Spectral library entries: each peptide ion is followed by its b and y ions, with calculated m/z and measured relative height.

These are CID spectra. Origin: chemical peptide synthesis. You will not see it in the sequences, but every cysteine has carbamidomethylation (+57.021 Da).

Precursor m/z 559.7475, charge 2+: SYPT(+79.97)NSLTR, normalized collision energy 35
175.119; 11 (y(1))
251.103; 7 (b(2))
276.167; 2 (y(2))
295.666; 10 (y(5)++)
386.173; 3 (y(6)++)
389.251; 4 (y(3))
434.700; 100 (y(7)++)
476.283; 3 (y(4))
516.232; 2 (y(8)++)
529.169; 2 (b(4))
590.326; 1 (y(5))
771.340; 1 (y(6))
868.392; 19 (y(7))

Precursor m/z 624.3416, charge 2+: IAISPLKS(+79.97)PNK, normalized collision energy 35
185.128; 12 (b(2))
261.156; 9 (y(2))
298.213; 16 (b(3))
327.155; 2 (y(5)++)
358.208; 61 (y(3))
362.242; 2 (b(7)++)
383.697; 18 (y(6)++)
385.245; 54 (b(4))
432.223; 35 (y(7)++)
445.741; 5 (b(8)++)
475.739; 41 (y(8)++)
482.297; 8 (b(5))
494.267; 3 (b(9)++)
525.207; 25 (y(4))
532.281; 87 (y(9)++)
551.289; 7 (b(10)++)
567.800; 49 (y(10)++)
595.381; 36 (b(6))
653.302; 11 (y(5))
723.476; 48 (b(7))
766.386; 24 (y(6))
863.439; 100 (y(7))
890.475; 16 (b(8))
950.471; 54 (y(8))
987.527; 8 (b(9))
1063.555; 15 (y(9))
1101.570; 17 (b(10))
1134.592; 1 (y(10))

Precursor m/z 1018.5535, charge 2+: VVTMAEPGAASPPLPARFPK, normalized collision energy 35
391.234; 1 (y(3))
431.232; 2 (b(4))
502.269; 4 (b(5))
547.335; 3 (y(4))
555.327; 1 (y(10)++)
590.846; 2 (y(11)++)
626.364; 2 (y(12)++)
631.312; 10 (b(6))
703.401; 35 (y(14)++)
715.425; 35 (y(6))
728.365; 1 (b(7))
767.922; 8 (y(15)++)
785.386; 2 (b(8))
803.441; 6 (y(16)++)
828.509; 7 (y(7))
856.423; 5 (b(9))
868.961; 8 (y(17)++)
896.974; 3 (b(18)++)
919.485; 23 (y(18)++)
925.562; 9 (y(8))
927.460; 8 (b(10))
945.501; 3 (b(19)++)
969.019; 3 (y(19)++)
1022.615; 17 (y(9))
1109.647; 24 (y(10))
1111.545; 2 (b(12))
1180.684; 13 (y(11))
1251.721; 4 (y(12))
1308.742; 7 (y(13))
1321.682; 15 (b(14))
1405.795; 100 (y(14))
1534.838; 10 (y(15))
1605.875; 6 (y(16))
1645.873; 3 (b(17))
1736.915; 1 (y(17))
1792.941; 6 (b(18))
1837.963; 1 (y(18))